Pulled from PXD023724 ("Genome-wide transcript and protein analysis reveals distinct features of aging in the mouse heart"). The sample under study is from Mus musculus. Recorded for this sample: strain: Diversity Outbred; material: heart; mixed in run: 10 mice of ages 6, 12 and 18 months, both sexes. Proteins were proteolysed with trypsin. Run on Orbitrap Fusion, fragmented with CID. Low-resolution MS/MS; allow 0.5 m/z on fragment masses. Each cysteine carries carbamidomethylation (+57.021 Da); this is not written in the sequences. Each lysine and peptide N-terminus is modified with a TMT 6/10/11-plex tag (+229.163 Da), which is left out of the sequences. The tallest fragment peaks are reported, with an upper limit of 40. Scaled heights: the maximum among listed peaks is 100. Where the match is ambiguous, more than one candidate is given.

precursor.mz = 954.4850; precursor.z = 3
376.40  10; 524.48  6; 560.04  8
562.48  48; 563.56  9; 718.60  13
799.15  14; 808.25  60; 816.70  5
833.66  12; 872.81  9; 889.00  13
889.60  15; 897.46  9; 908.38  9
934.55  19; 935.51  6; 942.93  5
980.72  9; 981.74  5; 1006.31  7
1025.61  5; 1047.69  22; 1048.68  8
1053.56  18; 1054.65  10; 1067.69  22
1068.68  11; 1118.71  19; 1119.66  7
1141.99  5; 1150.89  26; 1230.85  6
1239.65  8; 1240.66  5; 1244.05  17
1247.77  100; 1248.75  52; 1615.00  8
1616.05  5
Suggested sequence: VDFEDVIAEPEGTYSFDGVWK (0.99)
Monoisotopic mass: 2860.4213 Da
Share of listed intensity explained: 87%
Backbone bonds with an ion: 11 of 20
Annotated peaks:
376.40  10 <y1>; 524.48  6 <b7++>; 560.04  8 <b8++>
562.48  48 <y2>; 563.56  9 <y2 iso1>; 718.60  13 <y4>
799.15  14 <y12-H2O++>; 808.25  60 <y12++>; 816.70  5 <?>
833.66  12 <y5>; 872.81  9 <y13++>; 889.00  13 <b14-H2O++>
889.60  15 <?>; 897.46  9 <?>; 908.38  9 <y14++>
934.55  19 <b6>; 935.51  6 <b6 iso1>; 942.93  5 <?>
980.72  9 <y6>; 981.74  5 <y6 iso1>; 1006.31  7 <b16-H2O++>
1025.61  5 <?>; 1047.69  22 <b7>; 1048.68  8 <b7 iso1>
1053.56  18 <?>; 1054.65  10 <?>; 1067.69  22 <y7>
1068.68  11 <y7 iso1>; 1118.71  19 <b8>; 1119.66  7 <b8 iso1>
1141.99  5 <?>; 1150.89  26 <b19++>; 1230.85  6 <y8>
1239.65  8 <?>; 1240.66  5 <?>; 1244.05  17 <b20++>
1247.77  100 <b9>; 1248.75  52 <b9 iso1>; 1615.00  8 <y12>
1616.05  5 <y12 iso1>